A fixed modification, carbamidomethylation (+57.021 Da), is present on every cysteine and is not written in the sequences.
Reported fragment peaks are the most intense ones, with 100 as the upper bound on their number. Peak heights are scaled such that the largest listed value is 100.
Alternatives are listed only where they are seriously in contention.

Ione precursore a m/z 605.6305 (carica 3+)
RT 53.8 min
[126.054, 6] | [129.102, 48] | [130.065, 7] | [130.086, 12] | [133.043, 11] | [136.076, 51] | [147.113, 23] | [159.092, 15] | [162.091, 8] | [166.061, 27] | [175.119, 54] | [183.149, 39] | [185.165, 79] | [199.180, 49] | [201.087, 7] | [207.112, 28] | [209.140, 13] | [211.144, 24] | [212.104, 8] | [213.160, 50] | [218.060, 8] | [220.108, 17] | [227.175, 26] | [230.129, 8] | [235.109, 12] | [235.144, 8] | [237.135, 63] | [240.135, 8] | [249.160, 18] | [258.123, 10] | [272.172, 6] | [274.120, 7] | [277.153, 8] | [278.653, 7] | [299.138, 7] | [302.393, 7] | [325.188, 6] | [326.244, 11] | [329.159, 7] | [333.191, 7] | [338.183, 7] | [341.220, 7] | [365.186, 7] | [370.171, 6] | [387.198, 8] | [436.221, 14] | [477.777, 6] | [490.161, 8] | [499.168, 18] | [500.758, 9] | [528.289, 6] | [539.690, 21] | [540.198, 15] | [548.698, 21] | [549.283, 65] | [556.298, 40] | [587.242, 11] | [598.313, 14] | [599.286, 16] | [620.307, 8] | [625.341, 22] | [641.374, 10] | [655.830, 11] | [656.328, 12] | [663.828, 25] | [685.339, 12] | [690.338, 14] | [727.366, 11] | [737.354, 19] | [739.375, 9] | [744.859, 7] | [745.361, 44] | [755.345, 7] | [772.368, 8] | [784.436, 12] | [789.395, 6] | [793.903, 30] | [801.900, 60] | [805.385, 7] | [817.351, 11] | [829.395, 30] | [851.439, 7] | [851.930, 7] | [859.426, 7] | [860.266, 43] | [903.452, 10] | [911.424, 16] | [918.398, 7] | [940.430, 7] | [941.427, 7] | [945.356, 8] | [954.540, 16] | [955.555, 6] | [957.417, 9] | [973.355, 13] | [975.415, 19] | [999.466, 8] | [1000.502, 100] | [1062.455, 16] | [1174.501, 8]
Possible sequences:
1. KVNWIGCQGSEPHFR, 90%
Monoisotopic mass: 1813.8682 Da
Explained intensity: 14%
Cleavages seen: 8 of 14
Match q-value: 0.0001
Protein match: Sulfhydryl oxidase 1 (QSOX1, O00391)
Protein positions: 387-401
Taxon: Homo sapiens
Observed mass: 1813.870 Da
Residues whose order the peaks leave open: K1-W4, G6-Q8, H13-F14
Fragment matches: 175.12 is y1; 230.13 is y3^2; 556.30 is y4; 278.65 is y4^2; 685.34 is y5; 772.37 is y6; 829.40 is y7; 1174.50 is y10; 528.29 is b4; 641.37 is b5; 755.35 is y6-NH3; 940.43 is y8-NH3; 211.14 is b2-NH3; 325.19 is b3-NH3; 133.04 is imm C(cam); 159.09 is imm W; 941.43 is y8-NH3 isotope

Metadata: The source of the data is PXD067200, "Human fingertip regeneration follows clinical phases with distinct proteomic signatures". Sample organism: Homo sapiens. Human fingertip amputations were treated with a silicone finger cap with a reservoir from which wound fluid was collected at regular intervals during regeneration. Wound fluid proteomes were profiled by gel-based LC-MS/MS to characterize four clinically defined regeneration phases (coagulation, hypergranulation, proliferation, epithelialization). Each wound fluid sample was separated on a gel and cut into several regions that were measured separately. Recorded for this sample: material: wound fluid; clinical group: fingertip amputation wound; treatment: silicone finger cap. The protein sample was treated with trypsin for digestion. Which instrument? Q Exactive HF.